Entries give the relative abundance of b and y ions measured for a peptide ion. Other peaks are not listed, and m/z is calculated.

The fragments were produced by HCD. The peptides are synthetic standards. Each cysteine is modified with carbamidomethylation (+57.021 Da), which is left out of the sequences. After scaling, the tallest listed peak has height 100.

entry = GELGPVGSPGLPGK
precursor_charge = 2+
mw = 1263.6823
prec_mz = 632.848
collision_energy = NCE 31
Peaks
147.113[5][y1]  187.071[21][b2]  204.134[9][y2]  300.155[7][b3]  301.187[100][y3]  357.177[8][b4]
414.271[2][y4]  454.230[2][b5]  454.764[46][y10²⁺]  471.293[1][y5]  483.274[12][y11²⁺]  539.816[3][y12²⁺]
553.298[4][b6]  568.345[37][y6]  655.377[10][y7]  697.352[3][b8]  712.399[51][y8]  811.467[13][y9]
851.426[1][b10]  908.520[34][y10]  964.510[7][b11]  965.541[34][y11]  1078.625[4][y12]
END

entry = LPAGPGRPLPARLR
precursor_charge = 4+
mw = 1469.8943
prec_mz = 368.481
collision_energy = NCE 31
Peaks
175.119[4][y1]  211.144[2][b2]  288.203[1][y2]  306.701[2][y5²⁺]  373.719[2][b8²⁺]  378.240[6][y10³⁺]
397.247[33][y11³⁺]  411.769[8][y7²⁺]  420.926[100][y12³⁺]  430.261[2][b9²⁺]  453.277[43][y13³⁺]  518.330[1][y9²⁺]
566.857[4][y10²⁺]  595.367[18][y11²⁺]  612.394[2][y5]  630.886[19][y12²⁺]  822.531[2][y7]
END

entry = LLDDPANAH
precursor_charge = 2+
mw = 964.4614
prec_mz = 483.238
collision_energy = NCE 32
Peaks
156.077[30][y1]  227.114[18][y2]  227.175[22][b2]  255.127[4][y5²⁺]  341.157[17][y3]  342.202[6][b3]
412.194[8][y4]  457.229[3][b4]  509.247[100][y5]  624.274[17][y6]  739.301[40][y7]  852.385[12][y8]
END

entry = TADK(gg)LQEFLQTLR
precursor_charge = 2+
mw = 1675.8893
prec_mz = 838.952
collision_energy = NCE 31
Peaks
173.092[6][b2]  175.119[14][y1]  288.119[3][b3]  288.203[7][y2]  389.251[24][y3]  517.309[25][y4]
530.257[17][b4]  630.393[20][y5]  643.341[24][b5]  695.396[15][y10²⁺]  752.910[16][y11²⁺]  771.400[10][b6]
777.462[32][y6]  788.428[5][y12²⁺]  900.442[9][b7]  906.504[52][y7]  1034.563[100][y8]  1047.510[5][b8]
1147.647[65][y9]  1160.595[6][b9]  1389.785[4][y10]  1504.812[5][y11]
END

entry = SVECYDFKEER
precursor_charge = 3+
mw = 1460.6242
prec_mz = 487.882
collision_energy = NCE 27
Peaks
175.119[4][y1]  187.108[20][b2]  304.162[9][y2]  354.687[11][y5²⁺]  412.201[3][y6²⁺]  433.204[7][y3]
493.733[10][y7²⁺]  561.299[7][y4]  573.748[28][y8²⁺]  638.269[100][y9²⁺]  687.803[5][y10²⁺]  708.367[10][y5]
823.394[10][y6]  986.458[12][y7]
END

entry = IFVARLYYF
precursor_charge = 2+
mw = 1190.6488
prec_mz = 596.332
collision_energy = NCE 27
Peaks
166.086[19][y1]  261.160[32][b2]  329.150[21][y2]  360.228[4][b3]  432.261[1][b7²⁺]  466.255[1][y7²⁺]
539.790[1][y8²⁺]  587.366[3][b5]  700.450[7][b6]  761.398[6][y5]  832.435[33][y6]  863.514[42][b7]
931.504[100][y7]  1026.577[21][b8]  1078.572[28][y8]
END